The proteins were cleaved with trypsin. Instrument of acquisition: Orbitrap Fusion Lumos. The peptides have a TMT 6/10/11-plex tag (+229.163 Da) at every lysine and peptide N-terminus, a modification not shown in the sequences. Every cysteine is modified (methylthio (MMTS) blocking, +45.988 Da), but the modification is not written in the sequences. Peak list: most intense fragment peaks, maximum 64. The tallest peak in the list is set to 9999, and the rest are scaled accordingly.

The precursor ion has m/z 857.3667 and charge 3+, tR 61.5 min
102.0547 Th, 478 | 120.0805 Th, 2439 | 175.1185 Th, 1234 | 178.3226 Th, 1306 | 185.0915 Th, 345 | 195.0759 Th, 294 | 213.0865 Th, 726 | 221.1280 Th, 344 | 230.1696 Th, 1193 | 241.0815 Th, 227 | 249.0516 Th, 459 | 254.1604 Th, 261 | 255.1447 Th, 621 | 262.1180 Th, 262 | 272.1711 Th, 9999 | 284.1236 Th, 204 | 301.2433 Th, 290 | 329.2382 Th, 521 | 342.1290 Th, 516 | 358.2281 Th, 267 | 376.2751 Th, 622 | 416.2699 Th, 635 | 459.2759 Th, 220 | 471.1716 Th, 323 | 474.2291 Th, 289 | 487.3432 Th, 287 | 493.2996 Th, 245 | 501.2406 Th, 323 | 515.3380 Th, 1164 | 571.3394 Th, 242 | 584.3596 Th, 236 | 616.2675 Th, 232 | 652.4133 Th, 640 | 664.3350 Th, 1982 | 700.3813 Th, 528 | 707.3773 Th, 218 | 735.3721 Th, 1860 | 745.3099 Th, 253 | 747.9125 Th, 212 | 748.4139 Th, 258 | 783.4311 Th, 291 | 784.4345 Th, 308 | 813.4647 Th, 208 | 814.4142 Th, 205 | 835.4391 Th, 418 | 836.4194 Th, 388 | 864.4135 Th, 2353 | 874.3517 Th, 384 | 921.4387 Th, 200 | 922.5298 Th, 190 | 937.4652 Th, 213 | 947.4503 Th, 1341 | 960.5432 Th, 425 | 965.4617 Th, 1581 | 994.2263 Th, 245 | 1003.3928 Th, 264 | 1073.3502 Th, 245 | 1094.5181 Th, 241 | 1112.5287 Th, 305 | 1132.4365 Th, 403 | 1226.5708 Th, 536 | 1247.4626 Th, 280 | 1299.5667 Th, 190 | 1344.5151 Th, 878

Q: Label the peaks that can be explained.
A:
102.0547,imm(E)
120.0805,imm(F)
175.1185,y1
185.0915,PD-CO internal
213.0865,PD internal
230.1696,cleaved tag
254.1604,y2-H2O
255.1447,y2-NH3
262.1180,FN internal
272.1711,y2
301.2433,a1
329.2382,b1
342.1290,PDE internal
416.2699,b2
471.1716,PDEE internal
487.3432,a3
501.2406,y4
515.3380,b3
616.2675,y5
664.3350,b4
707.3773,a5
735.3721,b5
745.3099,y6
836.4194,a6
864.4135,b6
874.3517,y7
937.4652,a7
947.4503,b7-H2O
965.4617,b7
1003.3928,y8
1094.5181,b8-H2O
1112.5287,b8
1132.4365,y9
1226.5708,b9
1247.4626,y10
1344.5151,y11

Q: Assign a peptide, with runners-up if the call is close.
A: VSVCAETFNPDEEEEDNDPR
Estimated confidence: 0.99
Next best: n/a

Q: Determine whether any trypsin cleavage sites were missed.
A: None.

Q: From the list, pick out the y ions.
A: y1, y2, y4, y5, y6, y7, y8, y9, y10 and y11.